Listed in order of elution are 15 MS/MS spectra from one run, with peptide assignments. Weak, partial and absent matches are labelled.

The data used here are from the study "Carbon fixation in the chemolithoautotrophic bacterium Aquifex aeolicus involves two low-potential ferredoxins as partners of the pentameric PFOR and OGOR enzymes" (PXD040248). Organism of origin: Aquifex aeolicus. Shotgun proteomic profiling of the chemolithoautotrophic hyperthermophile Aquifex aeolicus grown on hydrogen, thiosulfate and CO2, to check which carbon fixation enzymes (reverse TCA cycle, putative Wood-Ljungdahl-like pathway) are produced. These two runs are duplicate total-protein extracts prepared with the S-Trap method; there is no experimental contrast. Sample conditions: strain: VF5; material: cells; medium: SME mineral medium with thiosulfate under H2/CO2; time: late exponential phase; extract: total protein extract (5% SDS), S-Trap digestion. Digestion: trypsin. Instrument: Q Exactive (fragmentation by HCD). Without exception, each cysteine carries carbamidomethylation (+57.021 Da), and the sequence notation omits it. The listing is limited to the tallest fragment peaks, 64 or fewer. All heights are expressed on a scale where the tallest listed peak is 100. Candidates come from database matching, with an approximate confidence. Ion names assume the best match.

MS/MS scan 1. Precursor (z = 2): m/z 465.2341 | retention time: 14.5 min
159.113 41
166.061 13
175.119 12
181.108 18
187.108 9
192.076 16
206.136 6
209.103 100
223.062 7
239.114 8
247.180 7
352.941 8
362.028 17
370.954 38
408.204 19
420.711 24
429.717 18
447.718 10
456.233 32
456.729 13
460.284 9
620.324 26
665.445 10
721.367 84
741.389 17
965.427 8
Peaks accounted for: y1+ at 175.119, a2+ at 181.108, b2+ at 209.103, HT internal at 239.114, y7-H2O++ at 420.711, y7++ at 429.717, p-H2O++ at 456.233, y4+ at 460.284, y5+ at 620.324, y6+ at 721.367
First choice: AHTCITAR
Confidence: 0.99
Cleavages seen: 5 of 7; Organism: Aquifex aeolicus; Peptide ends: one end was not made by the enzyme

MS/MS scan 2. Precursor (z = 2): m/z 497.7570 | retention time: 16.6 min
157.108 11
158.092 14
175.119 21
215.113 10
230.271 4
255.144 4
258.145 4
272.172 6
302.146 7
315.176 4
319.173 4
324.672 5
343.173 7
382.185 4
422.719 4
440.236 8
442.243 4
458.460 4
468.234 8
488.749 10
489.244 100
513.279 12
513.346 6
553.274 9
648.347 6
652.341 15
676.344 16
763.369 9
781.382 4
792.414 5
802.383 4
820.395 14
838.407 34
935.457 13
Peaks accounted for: y1-H2O+ at 157.108, y1-NH3+ at 158.092, y1+ at 175.119, y2-NH3+ at 215.113, y3-NH3+ at 302.146, a3+ at 315.176, y3+ at 319.173, b3+ at 343.173, b4+ at 442.243, p-H2O++ at 488.749, p-NH3++ at 489.244, b5+ at 513.279, y5+ at 553.274, a6+ at 648.347, y6+ at 652.341, b6+ at 676.344, b7+ at 763.369, y7+ at 781.382, b8-H2O+ at 802.383, b8+ at 820.395, y8+ at 838.407
First choice: RGEVAYSGR
Confidence: 0.99
Cleavages seen: 8 of 8; Organism: Aquifex aeolicus; Peptide ends: one end was not made by the enzyme

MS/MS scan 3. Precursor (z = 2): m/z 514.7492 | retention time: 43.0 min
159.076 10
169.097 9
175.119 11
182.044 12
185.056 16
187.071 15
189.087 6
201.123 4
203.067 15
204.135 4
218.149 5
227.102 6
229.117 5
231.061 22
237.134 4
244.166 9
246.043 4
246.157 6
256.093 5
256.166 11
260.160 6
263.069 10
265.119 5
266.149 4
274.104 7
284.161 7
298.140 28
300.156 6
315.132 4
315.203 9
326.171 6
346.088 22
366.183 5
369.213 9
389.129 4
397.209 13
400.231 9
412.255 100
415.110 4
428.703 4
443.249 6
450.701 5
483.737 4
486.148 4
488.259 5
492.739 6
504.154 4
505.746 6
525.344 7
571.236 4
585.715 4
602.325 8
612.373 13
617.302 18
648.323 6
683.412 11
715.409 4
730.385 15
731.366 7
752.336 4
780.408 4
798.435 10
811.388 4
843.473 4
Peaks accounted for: y2-NH3+ at 201.123, a2+ at 203.067, y2+ at 218.149, b2+ at 231.061, DAS-H2O internal at 256.093, PPA internal at 266.149, DAS internal at 274.104, y3+ at 315.203, b3+ at 346.088, ASIP internal at 369.213, DDAS internal at 389.129, y4+ at 412.255, b5-H2O+ at 486.148, b5+ at 504.154, p-H2O++ at 505.746, y5+ at 525.344, y6+ at 612.373, y7+ at 683.412, y8+ at 798.435
First choice: DDDASIPPAK
Confidence: 0.99
Cleavages seen: 7 of 9; Organism: Aquifex aeolicus; Peptide ends: one end was not made by the enzyme

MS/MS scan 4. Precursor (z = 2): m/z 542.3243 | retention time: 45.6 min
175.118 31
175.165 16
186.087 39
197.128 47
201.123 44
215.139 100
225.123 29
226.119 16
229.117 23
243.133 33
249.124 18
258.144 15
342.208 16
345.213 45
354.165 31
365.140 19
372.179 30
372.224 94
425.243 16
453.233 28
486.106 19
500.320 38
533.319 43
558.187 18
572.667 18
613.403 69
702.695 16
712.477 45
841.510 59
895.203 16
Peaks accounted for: EV-CO internal at 201.123, a2+ at 215.139, b2-H2O+ at 225.123, PQ internal at 226.119, EV internal at 229.117, b2+ at 243.133, y2-NH3+ at 258.144, b3-H2O+ at 354.165, b3+ at 372.179, y3+ at 372.224, b4-H2O+ at 453.233, y4+ at 500.320, p-H2O++ at 533.319, y5+ at 613.403, y6+ at 712.477, y7+ at 841.510
First choice: ELEVIKPQK
Confidence: 0.99
Cleavages seen: 5 of 8; Organism: Aquifex aeolicus; Peptide ends: one end was not made by the enzyme

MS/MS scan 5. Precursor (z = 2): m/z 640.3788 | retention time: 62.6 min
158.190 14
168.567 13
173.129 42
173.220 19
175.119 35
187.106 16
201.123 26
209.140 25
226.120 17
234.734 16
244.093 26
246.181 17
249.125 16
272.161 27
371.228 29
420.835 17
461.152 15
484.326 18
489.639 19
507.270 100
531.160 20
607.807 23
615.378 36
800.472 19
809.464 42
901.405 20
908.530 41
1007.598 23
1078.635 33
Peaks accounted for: a2+ at 173.129, y1+ at 175.119, VS internal at 187.106, b2+ at 201.123, b3+ at 272.161, b4+ at 371.228, y4+ at 484.326, y7+ at 809.464, y8+ at 908.530, y9+ at 1007.598, y10+ at 1078.635
First choice: TVAVVSHTVPIR isolated at M+1
Confidence: 0.99
Cleavages seen: 6 of 11; Organism: Aquifex aeolicus

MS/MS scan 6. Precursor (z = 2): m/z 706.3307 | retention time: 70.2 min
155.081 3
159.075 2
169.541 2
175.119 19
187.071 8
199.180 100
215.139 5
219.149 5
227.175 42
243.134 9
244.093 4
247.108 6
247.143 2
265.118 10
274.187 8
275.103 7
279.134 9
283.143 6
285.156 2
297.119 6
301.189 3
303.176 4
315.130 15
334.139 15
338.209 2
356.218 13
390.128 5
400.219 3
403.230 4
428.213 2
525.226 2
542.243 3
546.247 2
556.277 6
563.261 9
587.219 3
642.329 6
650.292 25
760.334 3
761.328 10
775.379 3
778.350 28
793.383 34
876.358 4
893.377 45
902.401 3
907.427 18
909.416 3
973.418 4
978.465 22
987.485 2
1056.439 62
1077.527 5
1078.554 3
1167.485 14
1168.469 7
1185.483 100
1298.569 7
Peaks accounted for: y1+ at 175.119, a2+ at 199.180, IE-CO internal at 215.139, b2+ at 227.175, IE internal at 243.134, DQ internal at 244.093, y2+ at 274.187, b3-H2O+ at 338.209, b3+ at 356.218, y3+ at 403.230, y4+ at 563.261, y5+ at 650.292, y6-H2O+ at 760.334, y6-NH3+ at 761.328, y6+ at 778.350, y7-NH3+ at 876.358, y7+ at 893.377, y8+ at 1056.439, y9+ at 1185.483, y10+ at 1298.569
First choice: LIEYDQSCEVR
Confidence: 0.99
Cleavages seen: 10 of 10; Organism: Aquifex aeolicus; Peptide ends: one end was not made by the enzyme

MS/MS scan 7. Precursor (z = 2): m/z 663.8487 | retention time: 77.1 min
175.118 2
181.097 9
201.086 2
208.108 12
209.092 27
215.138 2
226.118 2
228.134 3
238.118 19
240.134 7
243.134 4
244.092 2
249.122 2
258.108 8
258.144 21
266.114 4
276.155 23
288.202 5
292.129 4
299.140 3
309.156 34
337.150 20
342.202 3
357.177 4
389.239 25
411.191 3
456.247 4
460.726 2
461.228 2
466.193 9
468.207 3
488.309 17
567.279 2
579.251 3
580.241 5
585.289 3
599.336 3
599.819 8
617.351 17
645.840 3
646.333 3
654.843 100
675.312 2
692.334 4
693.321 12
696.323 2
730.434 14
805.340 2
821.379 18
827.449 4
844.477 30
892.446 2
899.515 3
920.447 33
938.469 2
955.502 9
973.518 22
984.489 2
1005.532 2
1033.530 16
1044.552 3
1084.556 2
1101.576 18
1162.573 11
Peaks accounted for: AE internal at 201.086, b2-H2O+ at 208.108, b2-NH3+ at 209.092, LE-CO internal at 215.138, b2+ at 226.118, NL internal at 228.134, LE internal at 243.134, EN internal at 244.092, GAE internal at 258.108, y2-H2O+ at 258.144, b3-NH3+ at 266.114, y2+ at 276.155, b4-NH3+ at 337.150, LEV internal at 342.202, ENL internal at 357.177, y3+ at 389.239, NLEV internal at 456.247, b5-NH3+ at 466.193, y4+ at 488.309, b6-H2O+ at 579.251, b6-NH3+ at 580.241, y5-H2O+ at 599.336, y11++ at 599.819, y5+ at 617.351, p-H2O++ at 654.843, b7-H2O+ at 692.334, b7-NH3+ at 693.321, y6+ at 730.434, b8-H2O+ at 821.379, y7-NH3+ at 827.449, y7+ at 844.477, b9-H2O+ at 920.447, y8-H2O+ at 955.502, y8+ at 973.518, b10-H2O+ at 1033.530, y9+ at 1044.552, y10-NH3+ at 1084.556, y10+ at 1101.576, b11-H2O+ at 1162.573
First choice: QPGAENLEVIEK
Confidence: 0.99
Cleavages seen: 10 of 11; Organism: Aquifex aeolicus; Peptide ends: one end was not made by the enzyme

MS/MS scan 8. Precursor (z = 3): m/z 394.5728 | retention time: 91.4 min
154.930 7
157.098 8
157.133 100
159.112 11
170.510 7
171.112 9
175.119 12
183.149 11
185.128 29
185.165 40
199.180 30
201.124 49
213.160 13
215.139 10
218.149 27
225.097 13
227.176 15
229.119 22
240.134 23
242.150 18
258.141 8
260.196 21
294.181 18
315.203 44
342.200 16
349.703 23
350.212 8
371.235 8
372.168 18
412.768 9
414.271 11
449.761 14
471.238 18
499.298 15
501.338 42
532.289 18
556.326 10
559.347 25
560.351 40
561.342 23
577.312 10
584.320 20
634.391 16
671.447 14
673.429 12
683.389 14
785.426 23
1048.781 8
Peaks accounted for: a2+ at 157.133, b2+ at 185.128, y2-NH3+ at 201.124, y2+ at 218.149, y3+ at 315.203, y6++ at 349.703, SHF internal at 372.168, y4+ at 414.271, y8++ at 449.761, SHFV internal at 471.238, y9++ at 499.298, y5+ at 561.342, y7+ at 785.426
First choice: ALVLSHFVPAK
Confidence: 0.99
Cleavages seen: 8 of 10; Organism: Aquifex aeolicus; Peptide ends: one end was not made by the enzyme

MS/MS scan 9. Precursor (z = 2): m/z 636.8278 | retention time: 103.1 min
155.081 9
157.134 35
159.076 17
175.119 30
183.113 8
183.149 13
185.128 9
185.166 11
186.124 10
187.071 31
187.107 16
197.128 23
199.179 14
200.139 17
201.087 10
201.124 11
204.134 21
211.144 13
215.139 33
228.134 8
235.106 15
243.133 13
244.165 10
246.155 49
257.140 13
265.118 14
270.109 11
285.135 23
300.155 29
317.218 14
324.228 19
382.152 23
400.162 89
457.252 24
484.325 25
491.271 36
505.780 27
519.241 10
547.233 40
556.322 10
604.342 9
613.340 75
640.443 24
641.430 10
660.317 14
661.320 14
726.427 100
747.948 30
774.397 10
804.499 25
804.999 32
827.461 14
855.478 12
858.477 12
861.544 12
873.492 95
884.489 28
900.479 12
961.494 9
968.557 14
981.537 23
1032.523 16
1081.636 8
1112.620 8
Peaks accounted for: y1+ at 175.119, a2+ at 235.106, b3-H2O+ at 382.152, b3+ at 400.162, y5+ at 457.252, y10++ at 505.780, b4+ at 547.233, y6+ at 556.322, y7+ at 613.340, b5+ at 660.317, y8+ at 726.427, y9+ at 873.492
First choice: DFHFIGVGPAGR
Confidence: 0.99
Cleavages seen: 7 of 11; Organism: Aquifex aeolicus; Peptide ends: one end was not made by the enzyme

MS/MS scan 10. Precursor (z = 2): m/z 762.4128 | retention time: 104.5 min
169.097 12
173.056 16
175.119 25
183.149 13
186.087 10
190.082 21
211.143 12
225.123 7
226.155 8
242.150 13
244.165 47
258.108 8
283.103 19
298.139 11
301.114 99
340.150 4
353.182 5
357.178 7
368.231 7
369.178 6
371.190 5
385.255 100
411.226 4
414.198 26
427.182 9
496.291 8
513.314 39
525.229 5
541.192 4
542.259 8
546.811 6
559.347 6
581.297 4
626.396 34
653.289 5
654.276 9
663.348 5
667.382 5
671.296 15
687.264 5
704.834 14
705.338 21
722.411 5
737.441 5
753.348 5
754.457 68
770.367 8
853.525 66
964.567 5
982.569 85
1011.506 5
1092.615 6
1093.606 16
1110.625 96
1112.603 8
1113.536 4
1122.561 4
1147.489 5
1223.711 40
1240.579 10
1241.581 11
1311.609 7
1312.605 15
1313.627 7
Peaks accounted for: b2+ at 173.056, y1+ at 175.119, PI-CO internal at 183.149, GQ internal at 186.087, PI internal at 211.143, QL internal at 242.150, QE internal at 258.108, b3-H2O+ at 283.103, b3+ at 301.114, LQE-H2O internal at 353.182, QEV internal at 357.178, y3-NH3+ at 368.231, LQE internal at 371.190, y3+ at 385.255, b4+ at 414.198, y4-NH3+ at 496.291, y4+ at 513.314, b5-NH3+ at 525.229, b5+ at 542.259, y9-H2O++ at 546.811, y5+ at 626.396, b6-H2O+ at 653.289, b6-NH3+ at 654.276, y11-H2O++ at 667.382, b6+ at 671.296, b7-NH3+ at 753.348, y6+ at 754.457, b7+ at 770.367, y7+ at 853.525, y8+ at 982.569, b9+ at 1011.506, y9-H2O+ at 1092.615, y9-NH3+ at 1093.606, y9+ at 1110.625, y10+ at 1223.711
First choice: DGQLQEVQLQPIR
Confidence: 0.99
Cleavages seen: 10 of 12; Organism: Aquifex aeolicus; Peptide ends: one end was not made by the enzyme

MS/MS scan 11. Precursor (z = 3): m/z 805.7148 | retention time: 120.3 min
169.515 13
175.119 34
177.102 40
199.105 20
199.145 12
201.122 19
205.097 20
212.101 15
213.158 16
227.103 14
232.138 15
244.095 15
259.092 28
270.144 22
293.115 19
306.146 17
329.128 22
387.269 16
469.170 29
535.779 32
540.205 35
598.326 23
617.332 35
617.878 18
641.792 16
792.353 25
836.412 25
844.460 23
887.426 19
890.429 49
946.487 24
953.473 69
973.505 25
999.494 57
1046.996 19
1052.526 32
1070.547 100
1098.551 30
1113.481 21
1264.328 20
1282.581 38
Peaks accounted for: y1+ at 175.119, a2+ at 177.102, b2+ at 205.097, b3+ at 306.146, y3+ at 387.269, y9++ at 535.779, y5+ at 617.332, y7+ at 844.460, y8+ at 973.505, y18-NH3++ at 1046.996, y9-H2O+ at 1052.526, y9+ at 1070.547
First choice: GFTQDDAHIVCTPEQVN[Deamidated]DVIR
Confidence: 0.85
Could also be: something else (0.15)
Cleavages seen: 8 of 20; Organism: Aquifex aeolicus

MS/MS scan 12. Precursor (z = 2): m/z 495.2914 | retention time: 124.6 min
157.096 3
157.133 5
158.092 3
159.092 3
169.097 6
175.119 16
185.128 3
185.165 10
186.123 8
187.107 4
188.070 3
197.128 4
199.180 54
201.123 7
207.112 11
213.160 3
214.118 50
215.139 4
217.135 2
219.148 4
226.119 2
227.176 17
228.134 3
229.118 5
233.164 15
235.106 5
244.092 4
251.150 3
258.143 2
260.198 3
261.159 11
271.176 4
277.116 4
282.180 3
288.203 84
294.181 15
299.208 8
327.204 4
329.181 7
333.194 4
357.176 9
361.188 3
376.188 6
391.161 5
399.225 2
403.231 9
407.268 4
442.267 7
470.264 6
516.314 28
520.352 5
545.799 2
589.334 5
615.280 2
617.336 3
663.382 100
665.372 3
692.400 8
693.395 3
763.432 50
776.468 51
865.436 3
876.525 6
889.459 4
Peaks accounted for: GV internal at 157.096, y1-NH3+ at 158.092, y1+ at 175.119, VI-CO internal at 185.165, a3+ at 186.123, ID-CO internal at 201.123, VI internal at 213.160, b3+ at 214.118, ID internal at 229.118, IF-CO internal at 233.164, IF internal at 261.159, y2-NH3+ at 271.176, y2+ at 288.203, a4+ at 299.208, b4+ at 327.204, FID internal at 376.188, y3+ at 403.231, y4+ at 516.314, y5+ at 663.382, y6+ at 776.468
First choice: GGVIFIDLR
Confidence: 0.99
Cleavages seen: 6 of 8; Organism: Aquifex aeolicus; Peptide ends: one end was not made by the enzyme

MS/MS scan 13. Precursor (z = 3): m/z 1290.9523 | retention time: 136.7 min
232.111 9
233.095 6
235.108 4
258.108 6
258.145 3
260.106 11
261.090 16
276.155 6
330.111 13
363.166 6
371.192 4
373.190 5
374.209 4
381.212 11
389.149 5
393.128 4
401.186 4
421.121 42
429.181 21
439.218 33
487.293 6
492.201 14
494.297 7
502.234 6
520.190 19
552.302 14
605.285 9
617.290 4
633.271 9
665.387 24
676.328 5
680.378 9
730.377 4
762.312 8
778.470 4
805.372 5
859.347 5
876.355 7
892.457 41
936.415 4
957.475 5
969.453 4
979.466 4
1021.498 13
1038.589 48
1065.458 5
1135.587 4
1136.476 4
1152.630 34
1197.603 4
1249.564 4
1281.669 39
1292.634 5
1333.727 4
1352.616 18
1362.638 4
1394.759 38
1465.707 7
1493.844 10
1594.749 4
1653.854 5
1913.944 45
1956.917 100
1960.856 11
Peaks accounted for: b2+ at 235.108, b3+ at 363.166, b6+ at 676.328, b7+ at 805.372, b8+ at 936.415, b9+ at 1065.458, y9+ at 1197.603
First choice: YAQELAEMEPDWISFKDATGIM[Oxidation]QPFECYQIIK isolated at M+3
Confidence: 0.65
Could also be: YAQELAEMEPDWISFKDATGIM[Oxidation]QPFECYQ[Deamidated]IIK isolated at M+2 (0.10); something else (0.25)
Deamidation and a 13C precursor both add about 1 Da.

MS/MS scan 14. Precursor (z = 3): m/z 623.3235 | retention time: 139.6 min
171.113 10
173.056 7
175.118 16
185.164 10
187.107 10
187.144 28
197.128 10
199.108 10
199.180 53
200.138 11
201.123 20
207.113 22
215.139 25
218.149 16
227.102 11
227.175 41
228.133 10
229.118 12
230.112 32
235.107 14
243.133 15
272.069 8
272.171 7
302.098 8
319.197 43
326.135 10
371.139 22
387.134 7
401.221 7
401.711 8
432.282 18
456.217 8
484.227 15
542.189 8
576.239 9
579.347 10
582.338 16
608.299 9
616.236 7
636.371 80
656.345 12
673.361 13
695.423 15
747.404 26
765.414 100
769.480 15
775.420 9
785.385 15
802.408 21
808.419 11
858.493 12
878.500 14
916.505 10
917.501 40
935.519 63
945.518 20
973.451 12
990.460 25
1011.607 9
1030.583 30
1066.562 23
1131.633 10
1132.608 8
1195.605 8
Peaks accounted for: GI internal at 171.113, LT-CO internal at 187.144, LT-H2O internal at 197.128, a2+ at 199.180, y2-H2O+ at 200.138, y2-NH3+ at 201.123, LT internal at 215.139, y2+ at 218.149, b2+ at 227.175, IE internal at 243.133, y3+ at 319.197, y4+ at 432.282, y5+ at 579.347, y6+ at 636.371, b6-NH3+ at 656.345, b6+ at 673.361, y7-H2O+ at 747.404, y7+ at 765.414, b7-NH3+ at 785.385, b7+ at 802.408, y8+ at 878.500, y9-H2O+ at 917.501, y9+ at 935.519, b9-NH3+ at 973.451, y10+ at 1066.562, y11+ at 1195.605
First choice: ILFGNQEMGIEGFLTAK
Confidence: 0.99
Cleavages seen: 11 of 16; Organism: Aquifex aeolicus; Peptide ends: one end was not made by the enzyme

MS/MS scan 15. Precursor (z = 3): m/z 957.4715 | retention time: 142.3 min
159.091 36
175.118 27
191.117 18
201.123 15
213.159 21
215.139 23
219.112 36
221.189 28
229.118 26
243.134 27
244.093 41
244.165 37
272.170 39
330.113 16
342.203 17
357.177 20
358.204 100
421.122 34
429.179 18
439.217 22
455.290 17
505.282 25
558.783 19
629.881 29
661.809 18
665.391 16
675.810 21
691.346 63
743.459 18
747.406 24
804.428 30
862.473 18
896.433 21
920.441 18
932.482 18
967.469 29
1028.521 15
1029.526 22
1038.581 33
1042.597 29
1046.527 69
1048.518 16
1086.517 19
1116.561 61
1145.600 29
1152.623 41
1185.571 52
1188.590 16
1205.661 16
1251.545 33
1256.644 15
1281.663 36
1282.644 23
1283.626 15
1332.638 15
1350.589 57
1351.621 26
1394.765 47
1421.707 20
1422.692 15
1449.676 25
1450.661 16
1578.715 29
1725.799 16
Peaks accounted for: y4+ at 505.282, b11++ at 675.810, y6+ at 691.346, y7+ at 804.428, b7+ at 920.441, y8+ at 932.482, y17-NH3++ at 967.469, y9-H2O+ at 1028.521, y9+ at 1046.527, y10+ at 1145.600, b10+ at 1251.545, b11+ at 1350.589, y12+ at 1421.707, b12+ at 1449.676, b13+ at 1578.715, b14+ at 1725.799
First choice: YMFVEHITDDVVEFVNQLGECVVK
Confidence: 0.90
Cleavages seen: 11 of 23; Organism: Aquifex aeolicus